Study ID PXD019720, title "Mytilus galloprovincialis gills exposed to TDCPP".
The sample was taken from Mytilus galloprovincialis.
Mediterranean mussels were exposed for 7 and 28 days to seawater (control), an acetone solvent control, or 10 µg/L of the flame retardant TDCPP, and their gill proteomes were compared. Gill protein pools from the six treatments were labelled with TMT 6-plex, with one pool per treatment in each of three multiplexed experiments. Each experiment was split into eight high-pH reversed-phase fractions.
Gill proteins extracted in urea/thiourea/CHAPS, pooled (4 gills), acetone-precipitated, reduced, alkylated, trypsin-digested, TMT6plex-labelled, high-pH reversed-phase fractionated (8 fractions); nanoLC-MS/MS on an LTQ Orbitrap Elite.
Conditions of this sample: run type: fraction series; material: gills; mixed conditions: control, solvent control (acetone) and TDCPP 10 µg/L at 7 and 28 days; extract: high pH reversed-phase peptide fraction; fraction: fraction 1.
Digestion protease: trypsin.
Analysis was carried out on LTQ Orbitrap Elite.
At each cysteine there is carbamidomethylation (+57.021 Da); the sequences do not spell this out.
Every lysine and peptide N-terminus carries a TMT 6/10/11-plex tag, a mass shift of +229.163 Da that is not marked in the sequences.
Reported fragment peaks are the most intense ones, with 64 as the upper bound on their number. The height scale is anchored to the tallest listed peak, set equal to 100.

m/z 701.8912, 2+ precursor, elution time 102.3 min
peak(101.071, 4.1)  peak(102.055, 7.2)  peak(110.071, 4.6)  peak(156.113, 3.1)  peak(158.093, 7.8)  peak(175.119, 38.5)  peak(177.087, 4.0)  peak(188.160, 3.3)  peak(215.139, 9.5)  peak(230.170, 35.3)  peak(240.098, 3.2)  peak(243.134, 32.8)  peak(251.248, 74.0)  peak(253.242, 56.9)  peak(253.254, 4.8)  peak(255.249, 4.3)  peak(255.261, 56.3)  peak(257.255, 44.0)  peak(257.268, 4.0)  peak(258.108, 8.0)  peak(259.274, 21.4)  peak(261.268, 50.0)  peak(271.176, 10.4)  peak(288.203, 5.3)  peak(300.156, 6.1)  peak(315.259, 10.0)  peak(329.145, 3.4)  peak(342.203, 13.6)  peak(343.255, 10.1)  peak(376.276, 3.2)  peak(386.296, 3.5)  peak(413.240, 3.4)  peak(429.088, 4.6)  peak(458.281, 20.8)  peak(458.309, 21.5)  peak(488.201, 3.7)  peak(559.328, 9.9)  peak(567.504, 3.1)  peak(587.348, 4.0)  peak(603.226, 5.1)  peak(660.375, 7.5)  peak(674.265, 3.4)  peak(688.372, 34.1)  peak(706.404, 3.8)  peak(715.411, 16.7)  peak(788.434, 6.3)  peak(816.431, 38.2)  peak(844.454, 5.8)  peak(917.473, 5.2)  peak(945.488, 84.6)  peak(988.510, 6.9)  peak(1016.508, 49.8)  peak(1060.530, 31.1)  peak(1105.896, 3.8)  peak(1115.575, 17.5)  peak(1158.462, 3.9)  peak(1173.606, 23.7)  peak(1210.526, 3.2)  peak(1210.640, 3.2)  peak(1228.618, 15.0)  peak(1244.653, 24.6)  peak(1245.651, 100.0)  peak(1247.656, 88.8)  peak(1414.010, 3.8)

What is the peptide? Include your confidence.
{"LDTEQEAVLR": "99%"}

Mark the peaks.
- 1016.508: b7
- 175.119: y1
- 816.431: b5
- 230.170: tag ion
- 688.372: b4
- 1060.530: y9
- 458.309: y4
- 458.281: b2
- 1115.575: b8
- 715.411: y6
- 271.176: y2-17
- 343.255: b1
- 315.259: a1
- 559.328: b3
- 158.093: y1-17
- 660.375: a4
- 102.055: immonium E
- 988.510: a7
- 788.434: a5
- 300.156: EAV internal
- 844.454: y7
- 288.203: y2
- 101.071: immonium Q
- 587.348: y5
- 488.201: TEQE internal
- 413.240: EAVL internal
- 329.145: QEA internal

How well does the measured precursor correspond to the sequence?
By calculation the m/z is 701.8906, which means an error of +0.9 ppm.

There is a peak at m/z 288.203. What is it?
The ion y2 gives the peak at m/z 288.203; it corresponds to the last 2 residues (LR), charge 1+.

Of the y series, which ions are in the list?
y1, y2, y4, y5, y6, y7 and y9.